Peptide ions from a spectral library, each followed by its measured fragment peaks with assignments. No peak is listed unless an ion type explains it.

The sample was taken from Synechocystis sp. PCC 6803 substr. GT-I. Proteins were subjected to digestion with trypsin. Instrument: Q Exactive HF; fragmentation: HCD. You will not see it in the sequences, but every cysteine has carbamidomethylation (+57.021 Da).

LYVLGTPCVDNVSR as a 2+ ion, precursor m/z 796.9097
136.076 165 imm Y
175.119 54 y1
185.165 62 internal-VL-CO
213.160 63 internal-VL
235.144 35 internal-YV-CO
249.160 393 a2
254.150 28 internal-LGT-H2O
262.151 42 y2
263.139 47 internal-YV
270.181 24 internal-VLG
272.160 40 internal-LGT
277.155 896 b2
371.228 28 internal-VLGT
376.223 411 b3
433.245 28 internal-YVLG
473.725 151 y8²⁺
475.262 141 y4
515.243 52 y9-H2O²⁺
524.249 20 y9²⁺
543.754 60 y10-H2O²⁺
590.289 51 y5
600.296 58 y11-H2O²⁺
629.366 40 b6-H2O
649.831 47 y12-H2O²⁺
689.356 27 y6
787.903 17 precursor-H2O²⁺
849.390 56 y7
929.413 27 y8-NH3
946.441 999 y8
1047.490 156 y9
1086.500 146 y10-H2O
1104.511 721 y10
1199.585 72 y11-H2O
1217.596 365 y11
1298.643 23 y12-H2O
1316.664 125 y12
Reliability: 99%

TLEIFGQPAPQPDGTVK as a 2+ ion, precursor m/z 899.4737
147.113 31 y1
187.144 188 a2
197.129 37 b2-H2O
215.139 304 b2
226.119 42 internal-QP
233.165 29 internal-IF-CO
243.134 85 internal-LE
246.181 18 y2
261.161 37 internal-IF
326.171 42 b3-H2O
333.156 80 internal-FGQ
344.181 520 b3
356.218 22 internal-LEI
394.208 35 internal-QPAP
404.250 74 y4
429.270 49 a4
438.198 29 internal-PQPD
439.255 32 b4-H2O
457.265 151 b4
505.270 20 y10²⁺
576.338 30 a5
586.326 38 b5-H2O
598.318 27 y6-H2O
604.334 51 b5
606.287 40 internal-PAPQPD
616.330 329 y6
643.345 35 b6-H2O
744.392 24 y7
771.403 41 b7-H2O
789.414 42 b7
823.429 23 y8-H2O
841.442 418 y8
912.478 66 y9
991.519 56 y10-H2O
1009.532 999 y10
1119.574 20 y11-H2O
1120.565 89 y11-NH3
1177.585 30 y12-NH3
1194.612 264 y12
1324.657 32 y13-NH3
1341.681 193 y13
1454.772 30 y14
Reliability: 99%

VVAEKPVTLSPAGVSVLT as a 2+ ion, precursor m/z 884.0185
169.097 107 internal-PA
171.113 92 internal-VA
171.149 418 a2
173.129 108 internal-VT-CO
185.165 106 internal-VL-CO
187.108 131 internal-VS
199.144 586 b2
201.124 96 internal-VT
213.160 101 internal-VL
215.139 285 y2-H2O
226.119 416 internal-PAG
233.150 329 y2
240.135 91 internal-EK-H2O
258.145 109 internal-EK
270.181 172 b3
300.192 147 internal-SVL
325.187 311 internal-PAGV
399.224 251 b4
401.239 98 y4-H2O
412.219 271 internal-PAGVS
498.292 94 internal-PVTLS
503.801 93 b10-H2O²⁺
511.287 101 internal-PAGVSV
512.806 121 b10²⁺
527.319 107 b5
561.333 97 b11²⁺
596.850 176 b12²⁺
624.374 142 b6
625.363 360 b13²⁺
674.895 174 b14²⁺
709.405 362 b15-H2O²⁺
718.409 116 b15²⁺
723.441 255 b7
743.433 183 y8
824.487 91 b8
937.572 426 b9
1006.596 192 b10-H2O
1024.605 999 b10
1192.691 138 b12
1249.719 232 b13
1348.785 172 b14
1417.806 149 b15-H2O
Reliability: 99%

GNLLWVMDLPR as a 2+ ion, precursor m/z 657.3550
159.092 71 imm W
172.072 691 b2
175.119 250 y1
183.149 70 internal-LP-CO
201.124 257 internal-DL-CO
211.145 68 internal-LP
227.175 85 internal-LL
228.135 58 internal-NL
229.119 65 internal-DL
257.161 87 a3
272.172 105 y2
285.155 686 b3
300.172 72 internal-LW
381.214 64 b4-NH3
385.255 330 y3
398.240 60 b4
631.323 378 y5
730.390 560 y6
916.471 999 y7
1029.559 328 y8
Reliability: 99%

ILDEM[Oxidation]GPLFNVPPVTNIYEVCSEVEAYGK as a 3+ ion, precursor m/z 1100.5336
293.113 69 internal-YE
294.181 217 internal-VPP
367.197 255 y3
395.229 117 internal-PPVT
438.235 203 y4
509.271 198 internal-PPVTN
567.277 190 y5
571.322 55 internal-PLFNV
622.355 373 internal-PPVTNI
666.346 134 y6
772.350 54 b7
795.388 63 y7
882.422 198 y8
885.438 172 b8
1019.472 187 y18-NH3²⁺
1027.991 999 y18²⁺
1032.507 145 b9
1042.450 443 y9
1141.518 328 y10
1146.549 214 b10
1181.621 99 b11-CH4SO
1217.622 65 a11
1227.609 99 b11-H2O
1228.600 127 b11-NH3
1245.619 972 b11
1270.562 298 y11
1433.625 634 y12
1546.697 60 y13
1660.759 86 y14
1761.804 89 y15
1957.913 90 y17
2054.976 131 y18
Reliability: 99%